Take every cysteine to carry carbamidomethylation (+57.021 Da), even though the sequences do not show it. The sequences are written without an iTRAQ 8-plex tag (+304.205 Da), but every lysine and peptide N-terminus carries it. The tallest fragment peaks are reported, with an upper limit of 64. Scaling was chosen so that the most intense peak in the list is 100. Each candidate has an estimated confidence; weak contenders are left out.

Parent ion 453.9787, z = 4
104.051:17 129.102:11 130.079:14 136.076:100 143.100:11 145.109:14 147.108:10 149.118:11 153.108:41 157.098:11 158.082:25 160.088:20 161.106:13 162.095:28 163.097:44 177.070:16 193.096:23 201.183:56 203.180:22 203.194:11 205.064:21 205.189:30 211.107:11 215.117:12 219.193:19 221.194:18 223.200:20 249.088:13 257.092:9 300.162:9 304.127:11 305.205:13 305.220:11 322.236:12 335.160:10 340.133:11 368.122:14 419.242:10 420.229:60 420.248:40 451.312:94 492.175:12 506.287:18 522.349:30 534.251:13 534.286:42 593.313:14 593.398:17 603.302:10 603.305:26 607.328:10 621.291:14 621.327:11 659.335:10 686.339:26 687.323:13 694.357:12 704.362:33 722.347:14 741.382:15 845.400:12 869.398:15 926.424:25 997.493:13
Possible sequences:
1) DNSTM[Oxidation]GYMAAK, probability 95%
Mods: oxidation on M5
Formula: C62[13C]14H125N19[15N]2O25S2
Precursor error: -8.3 ppm
Bonds covered: 8 of 10
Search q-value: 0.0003
Protein match: Heat shock protein 90 alpha family class A member 1 (HSP90AA1, A0ABI7XXT9)
Protein positions: 677-687
Organism: Felis catus
Precursor neutral mass: 1811.886 Da
Order not fixed by the main ion series: T4-M5, Y7-M8
What each peak is: 136.076 Y immonium | 451.312 y1 | 534.286 b2 | 420.248 b1 | 704.362 b4-H2O | 522.349 y2 | 603.305 b3-H2O | 926.424 b6 | 506.287 a2 | 104.051 M immonium | 593.398 y3 | 869.398 b5 | 593.313 a3 | 621.327 b3

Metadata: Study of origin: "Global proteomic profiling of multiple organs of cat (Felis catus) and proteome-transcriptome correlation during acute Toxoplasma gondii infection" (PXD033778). Species sampled: Felis catus. Sample conditions: time: 7 days post-infection. The peptides come from proteins digested with trypsin. The spectra were recorded on TripleTOF 5600.